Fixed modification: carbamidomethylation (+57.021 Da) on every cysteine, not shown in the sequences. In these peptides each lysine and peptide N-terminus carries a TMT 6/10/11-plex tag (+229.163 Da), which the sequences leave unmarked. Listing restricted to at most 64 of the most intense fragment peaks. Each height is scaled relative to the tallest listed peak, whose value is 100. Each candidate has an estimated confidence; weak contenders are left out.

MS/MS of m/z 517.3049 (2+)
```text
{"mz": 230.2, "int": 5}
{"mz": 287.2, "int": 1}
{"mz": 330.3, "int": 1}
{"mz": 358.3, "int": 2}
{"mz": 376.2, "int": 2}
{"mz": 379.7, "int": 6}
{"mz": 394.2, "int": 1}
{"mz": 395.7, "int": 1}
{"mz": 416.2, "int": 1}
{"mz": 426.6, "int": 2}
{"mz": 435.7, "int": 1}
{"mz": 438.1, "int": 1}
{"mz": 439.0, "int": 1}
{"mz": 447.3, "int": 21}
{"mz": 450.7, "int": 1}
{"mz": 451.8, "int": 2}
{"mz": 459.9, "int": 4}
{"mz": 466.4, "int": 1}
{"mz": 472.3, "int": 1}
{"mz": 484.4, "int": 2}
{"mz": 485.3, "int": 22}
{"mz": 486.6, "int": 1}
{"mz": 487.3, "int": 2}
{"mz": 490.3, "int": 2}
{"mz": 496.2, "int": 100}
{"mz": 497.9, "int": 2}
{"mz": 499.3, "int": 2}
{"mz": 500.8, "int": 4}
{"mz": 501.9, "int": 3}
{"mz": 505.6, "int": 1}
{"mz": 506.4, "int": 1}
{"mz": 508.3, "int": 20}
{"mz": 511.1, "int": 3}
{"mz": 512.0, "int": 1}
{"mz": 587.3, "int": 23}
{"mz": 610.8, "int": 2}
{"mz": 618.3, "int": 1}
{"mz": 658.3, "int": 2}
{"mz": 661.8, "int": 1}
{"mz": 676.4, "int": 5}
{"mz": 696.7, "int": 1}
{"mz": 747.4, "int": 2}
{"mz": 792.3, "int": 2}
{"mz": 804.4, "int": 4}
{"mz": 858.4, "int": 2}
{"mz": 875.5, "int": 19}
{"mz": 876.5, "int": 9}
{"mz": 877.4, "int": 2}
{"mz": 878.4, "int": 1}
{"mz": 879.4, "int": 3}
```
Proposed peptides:
* GAGGDAK: 0.95
Mods: only the fixed ones; Elemental formula: C38[13C]8H78N10[15N]2O14; Calculated monoisotopic mass: 1032.5970 Da; Mass error: -1.6 ppm; Share of listed intensity explained: 23%
Marked peaks:
y1	376.2
y2	447.3
p-H2O^2	508.3
b5	587.3
y5	676.4

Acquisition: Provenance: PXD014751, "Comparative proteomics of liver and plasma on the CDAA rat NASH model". The sample under study is from Rattus norvegicus. Experimental condition: strain: Han Wistar (RjHan:WI); time: 12 weeks on diet; diet: CDAA and CSAA animals mixed in one TMT plex. Proteolysis was carried out with trypsin. Mass spectrometer: Orbitrap Fusion Lumos. Fragmentation method: CID. Fragments were measured at unit resolution, so match them within 0.5 m/z.